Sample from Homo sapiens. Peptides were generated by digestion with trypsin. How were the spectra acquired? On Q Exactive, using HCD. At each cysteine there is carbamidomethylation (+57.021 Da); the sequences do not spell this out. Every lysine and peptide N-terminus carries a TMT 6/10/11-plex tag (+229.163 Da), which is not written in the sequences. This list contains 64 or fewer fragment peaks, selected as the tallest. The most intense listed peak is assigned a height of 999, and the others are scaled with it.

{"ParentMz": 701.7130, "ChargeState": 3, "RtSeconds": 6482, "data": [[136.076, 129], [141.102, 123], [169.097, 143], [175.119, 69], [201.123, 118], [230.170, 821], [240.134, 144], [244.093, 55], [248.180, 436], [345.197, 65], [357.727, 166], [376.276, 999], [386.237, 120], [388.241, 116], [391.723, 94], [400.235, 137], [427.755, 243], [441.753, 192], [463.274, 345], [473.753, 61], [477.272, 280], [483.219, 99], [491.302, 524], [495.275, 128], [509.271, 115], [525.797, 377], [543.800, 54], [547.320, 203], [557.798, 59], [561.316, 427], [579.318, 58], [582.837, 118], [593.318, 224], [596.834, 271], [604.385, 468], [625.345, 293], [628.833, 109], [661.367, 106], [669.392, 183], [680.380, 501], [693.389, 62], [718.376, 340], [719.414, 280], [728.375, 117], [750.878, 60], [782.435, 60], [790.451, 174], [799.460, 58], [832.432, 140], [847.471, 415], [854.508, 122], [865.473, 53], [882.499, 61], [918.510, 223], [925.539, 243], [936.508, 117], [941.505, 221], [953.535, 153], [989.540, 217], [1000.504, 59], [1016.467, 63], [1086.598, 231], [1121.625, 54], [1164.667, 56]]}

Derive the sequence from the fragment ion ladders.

Given a precursor m/z of 701.7130 and a charge of 3+, the neutral mass equals 2102.117 Da.

y ions, from the C-terminus, starting at water plus a proton (19.018):
y1 376.276: +357.258 = K(+229.16)
y2 491.302: +115.026 = D
y3 604.385: +113.083 = L/I
y4 719.414: +115.029 = D
y5 790.451: +71.037 = A
y6 847.471: +57.020 = G
y7 918.510: +71.039 = A
y8 989.540: +71.030 = A
y9 1086.598: +97.058 = P
From: last y ion; to: whole peptide (MH+); difference: 1016.53 = a stretch of undetermined residues

Starting from a proton (1.007), the b series reads from the N-terminus:
b1 345.197: +344.190 = D with the terminal +229.16
b? 799.460: +454.263 = a stretch of undetermined residues

The complement of y 1086.598 lies 218.07 from b 799.460: a gap consistent with A + M(+15.99), or M + S

These steps get as far as D(454.263 Da)(218.07 Da)PAAGADLDK, leaving the gaps open. I and L are not distinguished.

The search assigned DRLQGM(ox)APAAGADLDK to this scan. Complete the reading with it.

454.263 Da is RLQG, whose residues add up to 454.265.
218.07 Da is M(ox)A, whose residues add up to 218.073.
The whole peptide comes to 2102.120 Da, against 2102.117 measured.

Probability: 99%
Annotation:
  376.276 y(1)
  230.170 cleaved tag
  491.302 y(2)
  680.380 prec-CH4SO 3+
  604.385 y(3)
  847.471 y(6)
  719.414 y(4)
  1086.598 y(9)
  593.318 b(9) 2+
  918.510 y(7)
  989.540 y(8)
  790.451 y(5)
  953.535 b(7)-CH4SO
  240.134 internal APA
  400.235 b(5) 2+
  495.275 y(8) 2+
  509.271 b(7) 2+
  628.833 b(10) 2+
  483.219 internal PAAGAD
  391.723 b(5)-NH3 2+
  345.197 b(1)
  473.753 b(6) 2+
  882.499 b(6)-CH4SO
  782.435 b(5)-NH3
  1000.504 b(7)-NH3
  557.798 b(8) 2+
  579.318 y(10) 2+
  799.460 b(5)
  244.093 internal GAD
  1121.625 b(9)-CH4SO
  543.800 y(9) 2+